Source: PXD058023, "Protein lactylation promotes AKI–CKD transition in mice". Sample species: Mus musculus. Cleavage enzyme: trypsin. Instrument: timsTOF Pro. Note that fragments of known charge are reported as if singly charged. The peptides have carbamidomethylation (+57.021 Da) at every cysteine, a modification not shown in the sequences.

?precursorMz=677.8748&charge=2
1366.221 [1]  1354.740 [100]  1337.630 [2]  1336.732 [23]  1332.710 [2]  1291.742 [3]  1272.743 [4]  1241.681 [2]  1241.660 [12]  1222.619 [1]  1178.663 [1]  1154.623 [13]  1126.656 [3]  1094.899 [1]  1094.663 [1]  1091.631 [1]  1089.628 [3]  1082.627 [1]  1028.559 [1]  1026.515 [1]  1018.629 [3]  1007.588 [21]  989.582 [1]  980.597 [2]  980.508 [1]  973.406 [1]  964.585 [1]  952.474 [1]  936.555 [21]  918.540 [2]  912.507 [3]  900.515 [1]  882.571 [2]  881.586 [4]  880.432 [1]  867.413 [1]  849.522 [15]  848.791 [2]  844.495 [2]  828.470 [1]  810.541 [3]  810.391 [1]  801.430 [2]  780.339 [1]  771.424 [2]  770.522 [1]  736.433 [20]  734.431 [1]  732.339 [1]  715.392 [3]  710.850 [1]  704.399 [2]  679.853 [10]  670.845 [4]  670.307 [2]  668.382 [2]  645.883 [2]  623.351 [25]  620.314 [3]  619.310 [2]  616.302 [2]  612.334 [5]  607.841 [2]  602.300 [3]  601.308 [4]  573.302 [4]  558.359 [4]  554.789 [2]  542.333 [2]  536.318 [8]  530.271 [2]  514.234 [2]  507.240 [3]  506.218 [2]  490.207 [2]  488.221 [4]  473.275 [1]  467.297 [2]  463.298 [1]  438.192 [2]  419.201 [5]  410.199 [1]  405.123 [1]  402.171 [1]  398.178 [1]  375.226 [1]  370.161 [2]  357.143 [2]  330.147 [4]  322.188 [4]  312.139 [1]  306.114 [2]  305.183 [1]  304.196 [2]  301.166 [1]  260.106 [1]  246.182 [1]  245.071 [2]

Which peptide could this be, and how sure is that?
ISM(ox)ASLLSK(hib)FR
Match confidence: strong
Also possible: nothing close

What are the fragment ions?
306.11 = SM(ox)A internal, 322.19 = y(2), 330.15 = b(3)-H2O, 419.20 = b(4), 488.22 = b(5)-H2O, 536.32 = y(3), 601.31 = b(6)-H2O, 612.33 = y(10)-H2O²⁺, 619.31 = b(6), 623.35 = y(4), 736.43 = y(5), 801.43 = b(8)-H2O, 849.52 = y(6), 918.54 = y(7)-H2O, 936.56 = y(7), 989.58 = y(8)-H2O, 1007.59 = y(8), 1154.62 = y(9), 1241.66 = y(10), 1354.74 = precursor

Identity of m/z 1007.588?
The annotation at m/z 1007.588 is y(8), which stands for the last 8 residues (ASLLSKFR), charge 1+.

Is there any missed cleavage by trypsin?
It has none.

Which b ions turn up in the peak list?
b4 and b6.